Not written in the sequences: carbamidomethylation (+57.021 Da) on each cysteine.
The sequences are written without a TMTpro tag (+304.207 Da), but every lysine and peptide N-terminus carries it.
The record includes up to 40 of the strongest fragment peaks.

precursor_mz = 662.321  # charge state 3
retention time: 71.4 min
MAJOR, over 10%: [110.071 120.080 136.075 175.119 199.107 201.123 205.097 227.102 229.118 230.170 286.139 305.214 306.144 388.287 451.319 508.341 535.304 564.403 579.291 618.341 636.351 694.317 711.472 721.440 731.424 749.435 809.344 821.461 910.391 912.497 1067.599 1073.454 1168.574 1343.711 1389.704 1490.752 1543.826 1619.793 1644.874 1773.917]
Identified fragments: y1 +R = 175.119, y5 = 579.291, y6 +D = 694.317, y7 +D = 809.344, y8 +T = 910.391, y9 +Y = 1073.454, b2 +TE = 535.304, b3 +T = 636.351, b4 +L = 749.435, b5 +Y = 912.497, b3-H2O = 618.341, b4-H2O = 731.424, a4 = 721.440, imm Y = 136.075, whole tag = 305.214
ID: TETLYYTDDTAMTR
Reliability: 99%
Mods: only the fixed ones | Molecular formula: C79[13C]7H134N18[15N]2O31S | Calculated monoisotopic mass: 1983.9420 Da | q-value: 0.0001 | Protein's organism: Mus musculus | Order not fixed by the main ion series: T1-E2, T10-T13

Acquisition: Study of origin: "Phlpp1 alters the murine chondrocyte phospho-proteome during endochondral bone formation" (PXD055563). The sample under study is from Mus musculus. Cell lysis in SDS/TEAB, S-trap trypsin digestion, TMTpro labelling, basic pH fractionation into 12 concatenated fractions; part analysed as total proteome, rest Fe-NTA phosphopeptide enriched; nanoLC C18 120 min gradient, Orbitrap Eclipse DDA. Conditions of this sample: material: chondrocytes; extract: total protein (unenriched); fraction: 04. Protease: trypsin.